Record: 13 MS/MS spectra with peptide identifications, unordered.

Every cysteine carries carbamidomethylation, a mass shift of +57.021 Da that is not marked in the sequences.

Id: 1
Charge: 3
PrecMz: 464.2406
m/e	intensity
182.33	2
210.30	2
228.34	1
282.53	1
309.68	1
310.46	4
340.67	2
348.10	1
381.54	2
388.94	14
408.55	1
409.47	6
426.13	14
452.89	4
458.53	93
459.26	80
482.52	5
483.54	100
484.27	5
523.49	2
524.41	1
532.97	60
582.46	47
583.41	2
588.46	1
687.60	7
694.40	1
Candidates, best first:
1. QVVVDRPDYSGR (high)
Fragment matches: 210.30 = b2-18; 310.46 = b3-17; 388.94 = y10(3+) or b7-18(2+); 409.47 = b4-17; 426.13 = y7(2+); 458.53 = precursor-18(3+); 482.52 = y4; 483.54 = y8(2+); 523.49 = b5-18; 532.97 = y9(2+); 582.46 = y10(2+)

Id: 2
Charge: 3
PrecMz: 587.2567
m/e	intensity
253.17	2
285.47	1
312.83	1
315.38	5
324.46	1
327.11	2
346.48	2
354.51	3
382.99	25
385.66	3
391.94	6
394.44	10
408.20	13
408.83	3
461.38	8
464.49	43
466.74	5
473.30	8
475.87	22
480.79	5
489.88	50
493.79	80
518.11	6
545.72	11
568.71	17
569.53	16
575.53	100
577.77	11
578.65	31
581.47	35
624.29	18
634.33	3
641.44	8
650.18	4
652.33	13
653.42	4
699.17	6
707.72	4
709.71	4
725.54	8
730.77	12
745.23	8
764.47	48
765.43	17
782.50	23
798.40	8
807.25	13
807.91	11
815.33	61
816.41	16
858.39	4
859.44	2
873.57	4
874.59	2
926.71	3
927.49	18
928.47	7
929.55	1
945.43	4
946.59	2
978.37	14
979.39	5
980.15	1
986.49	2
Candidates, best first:
1. DHAGVGDYYGTYDAQK (very high)
Fragment matches: 408.20 = b8(2+); 461.38 = y4; 473.30 = y8(2+); 480.79 = b9-18(2+); 489.88 = b9(2+); 545.72 = y9-18(2+); 568.71 = b11(2+); 581.47 = precursor-18(3+); 624.29 = y5; 634.33 = b7-18; 650.18 = b12(2+); 652.33 = b7; 653.42 = b7 isotope; 707.72 = b13(2+); 782.50 = y7; 807.25 = b15(2+); 815.33 = b8; 816.41 = b8 isotope; 945.43 = y8; 946.59 = y8 isotope; 978.37 = b9; 979.39 = b9 isotope

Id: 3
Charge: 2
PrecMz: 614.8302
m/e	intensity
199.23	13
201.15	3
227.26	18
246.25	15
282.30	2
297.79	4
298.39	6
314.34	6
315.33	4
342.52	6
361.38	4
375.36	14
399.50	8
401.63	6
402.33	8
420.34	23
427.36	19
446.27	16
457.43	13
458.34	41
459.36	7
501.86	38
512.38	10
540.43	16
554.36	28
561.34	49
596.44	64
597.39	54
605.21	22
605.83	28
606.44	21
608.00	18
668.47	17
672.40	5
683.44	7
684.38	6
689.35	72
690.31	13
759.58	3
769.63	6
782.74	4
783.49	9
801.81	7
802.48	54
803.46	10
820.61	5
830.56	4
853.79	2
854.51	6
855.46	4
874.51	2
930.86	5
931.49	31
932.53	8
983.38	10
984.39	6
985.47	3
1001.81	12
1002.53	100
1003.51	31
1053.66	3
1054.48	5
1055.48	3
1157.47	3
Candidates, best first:
1. LLAELQDAEAR (very high)
Fragment matches: 199.23 = a2; 227.26 = b2; 246.25 = y2; 298.39 = b3; 375.36 = y3; 427.36 = b4; 446.27 = y4; 457.43 = y8-18(2+); 501.86 = y9(2+); 512.38 = a5; 540.43 = b5; 561.34 = y5; 605.83 = precursor-18(2+); 668.47 = b6; 672.40 = y6-17; 689.35 = y6; 690.31 = y6 isotope; 783.49 = b7; 802.48 = y7; 803.46 = y7 isotope; 854.51 = b8; 855.46 = b8 isotope; 931.49 = y8; 932.53 = y8 isotope; 1002.53 = y9; 1003.51 = y9 isotope; 1054.48 = b10; 1055.48 = b10 isotope

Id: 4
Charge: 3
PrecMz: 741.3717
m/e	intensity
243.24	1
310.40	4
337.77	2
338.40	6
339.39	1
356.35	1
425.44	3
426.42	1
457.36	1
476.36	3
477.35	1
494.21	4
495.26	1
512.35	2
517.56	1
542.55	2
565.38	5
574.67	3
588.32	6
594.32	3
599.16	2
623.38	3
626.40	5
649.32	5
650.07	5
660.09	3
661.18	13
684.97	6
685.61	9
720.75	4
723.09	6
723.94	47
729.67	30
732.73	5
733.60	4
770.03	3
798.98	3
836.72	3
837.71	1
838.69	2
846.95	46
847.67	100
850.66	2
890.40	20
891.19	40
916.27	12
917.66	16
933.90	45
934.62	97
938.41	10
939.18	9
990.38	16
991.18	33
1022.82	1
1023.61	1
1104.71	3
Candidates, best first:
1. ELISSPQVATYDQKPEMSAK (high)
Fragment matches: 565.38 = y5; 649.32 = y11(2+); 684.97 = y12(2+); 846.95 = y15(2+); 890.40 = y16(2+); 933.90 = y17(2+); 990.38 = y18(2+)

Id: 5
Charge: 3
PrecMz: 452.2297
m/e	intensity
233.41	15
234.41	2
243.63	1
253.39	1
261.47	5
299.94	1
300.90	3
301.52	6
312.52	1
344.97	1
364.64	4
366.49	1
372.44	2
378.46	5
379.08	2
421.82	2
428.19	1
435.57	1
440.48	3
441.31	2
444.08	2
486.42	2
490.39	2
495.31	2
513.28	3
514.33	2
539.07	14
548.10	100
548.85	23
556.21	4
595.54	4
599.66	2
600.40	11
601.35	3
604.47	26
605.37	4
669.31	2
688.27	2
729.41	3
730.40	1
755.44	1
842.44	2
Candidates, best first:
1. FIDHLEGGNAPGK (very high)
Fragment matches: 233.41 = a2; 300.90 = y7(2+); 372.44 = y4; 378.46 = b6(2+); 421.82 = y9(2+); 486.42 = y5; 490.39 = y10(2+); 495.31 = b4-18; 513.28 = b4; 539.07 = y11-18(2+); 548.10 = y11(2+); 600.40 = y7; 601.35 = y7 isotope; 604.47 = y12(2+); 729.41 = y8; 730.40 = y8 isotope; 755.44 = b6

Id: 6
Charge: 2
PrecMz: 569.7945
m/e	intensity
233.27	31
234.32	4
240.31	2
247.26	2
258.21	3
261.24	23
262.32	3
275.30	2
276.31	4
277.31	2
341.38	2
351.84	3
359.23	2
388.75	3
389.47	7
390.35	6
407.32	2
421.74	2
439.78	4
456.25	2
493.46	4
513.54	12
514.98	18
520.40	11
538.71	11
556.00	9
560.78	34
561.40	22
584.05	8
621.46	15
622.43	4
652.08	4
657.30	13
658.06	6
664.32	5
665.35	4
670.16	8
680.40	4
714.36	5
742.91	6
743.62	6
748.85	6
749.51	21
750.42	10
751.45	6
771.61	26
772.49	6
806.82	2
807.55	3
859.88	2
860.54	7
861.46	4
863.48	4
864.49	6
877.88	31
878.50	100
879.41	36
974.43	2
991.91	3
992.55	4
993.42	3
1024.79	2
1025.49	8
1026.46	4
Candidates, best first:
1. LFEQTMLEK (very high)
Fragment matches: 233.27 = a2; 258.21 = y2-18; 261.24 = b2; 276.31 = y2; 389.47 = y3; 439.78 = y7(2+); 513.54 = y8(2+); 520.40 = y4; 560.78 = precursor-18(2+); 621.46 = y5; 622.43 = y5 isotope; 749.51 = y6; 860.54 = y7-18; 863.48 = b7; 878.50 = y7; 879.41 = y7 isotope; 992.55 = b8; 993.42 = b8 isotope; 1025.49 = y8; 1026.46 = y8 isotope

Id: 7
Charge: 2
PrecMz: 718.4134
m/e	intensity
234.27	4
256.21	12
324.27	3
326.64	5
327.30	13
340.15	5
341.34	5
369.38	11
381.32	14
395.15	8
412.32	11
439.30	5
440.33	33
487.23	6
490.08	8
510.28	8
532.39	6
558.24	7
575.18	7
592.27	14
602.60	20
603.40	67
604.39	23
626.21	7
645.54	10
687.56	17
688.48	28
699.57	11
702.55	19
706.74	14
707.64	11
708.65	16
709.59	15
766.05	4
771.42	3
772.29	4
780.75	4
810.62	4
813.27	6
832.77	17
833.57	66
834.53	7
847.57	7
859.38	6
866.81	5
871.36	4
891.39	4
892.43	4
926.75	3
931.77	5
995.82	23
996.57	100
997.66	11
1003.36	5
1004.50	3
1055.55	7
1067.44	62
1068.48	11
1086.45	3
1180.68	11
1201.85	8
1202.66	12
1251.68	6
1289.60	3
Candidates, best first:
1. AIALAYLPLEFSK (very high)
Fragment matches: 234.27 = y2; 256.21 = b3; 341.34 = a4; 369.38 = b4; 381.32 = y3; 412.32 = a5; 440.33 = b5; 510.28 = y4; 603.40 = b6; 604.39 = b6 isotope; 688.48 = a7; 833.57 = y7; 834.53 = y7 isotope; 926.75 = b9; 996.57 = y8; 997.66 = y8 isotope; 1055.55 = b10; 1067.44 = y9; 1068.48 = y9 isotope; 1180.68 = y10; 1202.66 = b11; 1251.68 = y11

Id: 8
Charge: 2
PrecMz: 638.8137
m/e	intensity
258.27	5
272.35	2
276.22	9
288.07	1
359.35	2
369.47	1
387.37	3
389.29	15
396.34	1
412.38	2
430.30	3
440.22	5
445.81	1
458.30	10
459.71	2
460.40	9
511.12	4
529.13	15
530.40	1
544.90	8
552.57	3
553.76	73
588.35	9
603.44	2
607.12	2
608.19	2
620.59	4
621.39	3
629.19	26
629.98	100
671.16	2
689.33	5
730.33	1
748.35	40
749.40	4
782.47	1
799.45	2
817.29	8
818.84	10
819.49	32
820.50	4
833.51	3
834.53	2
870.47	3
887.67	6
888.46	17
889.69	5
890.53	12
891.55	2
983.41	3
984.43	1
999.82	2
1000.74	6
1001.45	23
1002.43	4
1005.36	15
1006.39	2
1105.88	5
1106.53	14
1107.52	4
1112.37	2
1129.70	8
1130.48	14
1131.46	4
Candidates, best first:
1. AVTDAACQAIEK (very high)
Fragment matches: 258.27 = y2-18; 272.35 = b3; 276.22 = y2; 387.37 = b4; 389.29 = y3; 430.30 = a5; 440.22 = b5-18; 458.30 = b5; 460.40 = y4; 511.12 = b6-18; 529.13 = b6; 553.76 = y10(2+); 588.35 = y5; 603.44 = y11(2+); 629.98 = precursor-18(2+); 689.33 = b7; 748.35 = y6; 749.40 = y6 isotope; 817.29 = b8; 819.49 = y7; 820.50 = y7 isotope; 870.47 = b9-18; 888.46 = b9; 890.53 = y8; 891.55 = y8 isotope; 983.41 = b10-18; 1001.45 = b10; 1002.43 = b10 isotope; 1005.36 = y9; 1006.39 = y9 isotope; 1106.53 = y10; 1107.52 = y10 isotope; 1130.48 = b11; 1131.46 = b11 isotope

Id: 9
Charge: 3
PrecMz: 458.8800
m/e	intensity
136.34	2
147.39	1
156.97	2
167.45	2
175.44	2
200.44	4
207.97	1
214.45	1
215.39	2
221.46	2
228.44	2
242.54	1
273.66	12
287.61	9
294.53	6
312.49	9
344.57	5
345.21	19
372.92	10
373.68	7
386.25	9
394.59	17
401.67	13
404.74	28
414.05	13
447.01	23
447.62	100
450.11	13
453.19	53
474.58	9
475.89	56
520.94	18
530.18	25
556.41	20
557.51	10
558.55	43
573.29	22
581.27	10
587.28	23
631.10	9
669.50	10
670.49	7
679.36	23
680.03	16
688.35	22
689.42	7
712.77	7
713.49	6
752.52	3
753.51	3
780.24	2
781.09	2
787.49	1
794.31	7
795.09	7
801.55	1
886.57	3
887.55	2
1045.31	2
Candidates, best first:
1. QMNVTITCDHR (very high)
Fragment matches: 287.61 = b5(2+); 394.59 = b7(2+); 401.67 = y6(2+); 453.19 = precursor-18(3+); 474.58 = b8(2+); 558.55 = y9(2+); 587.28 = y4; 688.35 = y5; 689.42 = y5 isotope

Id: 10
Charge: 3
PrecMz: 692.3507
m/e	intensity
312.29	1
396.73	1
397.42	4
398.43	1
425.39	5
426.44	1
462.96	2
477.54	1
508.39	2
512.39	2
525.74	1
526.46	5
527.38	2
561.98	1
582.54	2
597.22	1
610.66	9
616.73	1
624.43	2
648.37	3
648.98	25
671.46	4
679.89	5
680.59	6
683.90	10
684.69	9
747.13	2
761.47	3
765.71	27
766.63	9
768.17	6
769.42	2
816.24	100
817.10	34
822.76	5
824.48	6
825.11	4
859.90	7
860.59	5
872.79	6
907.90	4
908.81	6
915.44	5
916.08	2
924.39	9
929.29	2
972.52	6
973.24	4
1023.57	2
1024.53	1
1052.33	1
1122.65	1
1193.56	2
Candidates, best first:
1. MPQALNNIAVVYHYQGEK (very high)
Fragment matches: 610.66 = y16-18(3+) or y16-17(3+); 648.98 = b12-18(2+) or y17(3+); 761.47 = y6; 768.17 = y13(2+); 816.24 = y14-17(2+); 824.48 = y14(2+); 859.90 = y15(2+); 924.39 = y7; 972.52 = y17(2+); 1023.57 = y8; 1024.53 = y8 isotope

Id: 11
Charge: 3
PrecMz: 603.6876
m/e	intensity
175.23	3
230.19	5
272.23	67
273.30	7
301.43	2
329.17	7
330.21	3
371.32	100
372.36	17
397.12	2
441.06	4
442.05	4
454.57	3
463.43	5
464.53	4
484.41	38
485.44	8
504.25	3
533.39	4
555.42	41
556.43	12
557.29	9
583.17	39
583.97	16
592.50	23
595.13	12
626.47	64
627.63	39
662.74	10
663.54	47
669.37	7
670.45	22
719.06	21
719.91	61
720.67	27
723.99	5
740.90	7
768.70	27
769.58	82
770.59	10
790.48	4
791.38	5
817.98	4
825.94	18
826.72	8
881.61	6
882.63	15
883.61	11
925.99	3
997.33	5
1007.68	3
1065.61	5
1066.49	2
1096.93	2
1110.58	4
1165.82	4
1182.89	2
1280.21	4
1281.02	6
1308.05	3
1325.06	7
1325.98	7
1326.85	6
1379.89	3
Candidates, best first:
1. SAAVDLIVIDSVAALVPR (very high)
Fragment matches: 175.23 = y1; 230.19 = b3; 272.23 = y2; 329.17 = b4; 371.32 = y3; 372.36 = y3 isotope; 484.41 = y4; 485.44 = y4 isotope; 555.42 = y5; 556.43 = y5 isotope; 592.50 = b12(2+); 626.47 = y6; 663.54 = b14(2+); 670.45 = b7; 719.91 = b15(2+); 769.58 = b16(2+) or b8; 790.48 = y15(2+); 825.94 = y16(2+); 882.63 = b9; 883.61 = b9 isotope

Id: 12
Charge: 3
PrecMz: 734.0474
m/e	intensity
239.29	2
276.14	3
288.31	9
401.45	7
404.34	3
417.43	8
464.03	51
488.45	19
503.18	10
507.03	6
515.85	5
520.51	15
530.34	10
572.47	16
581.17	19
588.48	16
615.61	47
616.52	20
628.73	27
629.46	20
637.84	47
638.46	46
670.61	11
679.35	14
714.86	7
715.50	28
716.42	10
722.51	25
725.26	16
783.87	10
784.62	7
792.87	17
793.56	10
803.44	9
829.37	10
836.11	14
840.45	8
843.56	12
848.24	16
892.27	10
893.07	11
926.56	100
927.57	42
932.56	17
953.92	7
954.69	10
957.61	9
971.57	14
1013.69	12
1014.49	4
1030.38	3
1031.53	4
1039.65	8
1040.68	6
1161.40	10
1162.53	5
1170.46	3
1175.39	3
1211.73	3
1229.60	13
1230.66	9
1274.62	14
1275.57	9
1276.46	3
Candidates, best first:
1. VRIDDGGDTTMLPGELIELR (high)
Fragment matches: 239.29 = b2-17; 288.31 = y2; 417.43 = y3; 464.03 = y8(2+); 515.85 = b10(2+); 520.51 = y9(2+); 530.34 = y4; 572.47 = b11-18(2+); 581.17 = b11(2+) or b5-18; 637.84 = b12(2+); 714.86 = b14(2+); 829.37 = y7; 836.11 = b16(2+); 892.27 = b17(2+); 926.56 = y8; 927.57 = y8 isotope; 1013.69 = b19(2+); 1030.38 = b10; 1039.65 = y9; 1040.68 = y9 isotope; 1161.40 = b11; 1162.53 = b11 isotope; 1170.46 = y10; 1274.62 = b12; 1275.57 = b12 isotope

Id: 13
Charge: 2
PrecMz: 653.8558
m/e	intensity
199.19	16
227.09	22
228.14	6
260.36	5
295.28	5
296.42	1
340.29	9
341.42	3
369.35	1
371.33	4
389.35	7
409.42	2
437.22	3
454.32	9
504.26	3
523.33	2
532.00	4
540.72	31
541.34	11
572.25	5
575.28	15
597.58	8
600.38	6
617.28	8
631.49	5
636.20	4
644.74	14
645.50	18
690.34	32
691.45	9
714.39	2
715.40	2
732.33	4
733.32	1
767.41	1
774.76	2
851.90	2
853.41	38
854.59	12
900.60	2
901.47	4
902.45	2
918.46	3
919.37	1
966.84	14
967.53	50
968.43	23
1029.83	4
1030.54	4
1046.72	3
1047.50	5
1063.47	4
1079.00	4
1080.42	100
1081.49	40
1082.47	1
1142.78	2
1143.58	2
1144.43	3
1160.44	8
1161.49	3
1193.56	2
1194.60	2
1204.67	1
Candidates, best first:
1. LLLNYDWELK (very high)
Fragment matches: 199.19 = a2; 227.09 = b2; 260.36 = y2; 340.29 = b3; 371.33 = y3-18; 389.35 = y3; 437.22 = b4-17; 454.32 = b4; 540.72 = y8(2+); 575.28 = y4; 597.58 = y9(2+); 600.38 = b5-17; 617.28 = b5; 644.74 = precursor-18(2+); 690.34 = y5; 691.45 = y5 isotope; 714.39 = b6-18; 715.40 = b6-17; 732.33 = b6; 733.32 = b6 isotope; 853.41 = y6; 854.59 = y6 isotope; 900.60 = b7-18; 901.47 = b7-17; 902.45 = b7-17 isotope; 918.46 = b7; 919.37 = b7 isotope; 967.53 = y7; 968.43 = y7 isotope; 1030.54 = b8-17; 1047.50 = b8; 1063.47 = y8-17; 1080.42 = y8; 1081.49 = y8 isotope; 1143.58 = b9-17; 1160.44 = b9; 1161.49 = b9 isotope; 1193.56 = y9

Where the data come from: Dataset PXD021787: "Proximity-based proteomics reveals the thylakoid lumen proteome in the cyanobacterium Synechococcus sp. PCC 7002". Organisms in this study: Synechococcus sp. and Picosynechococcus sp. PCC 7002. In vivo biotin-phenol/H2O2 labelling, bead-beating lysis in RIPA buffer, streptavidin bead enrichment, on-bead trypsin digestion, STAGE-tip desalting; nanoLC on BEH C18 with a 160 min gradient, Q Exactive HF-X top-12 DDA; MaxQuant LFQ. Proteins were digested with trypsin. For these measurements the instrument was Q Exactive HF-X. Fragment masses are of low resolution, good to about 0.5 m/z.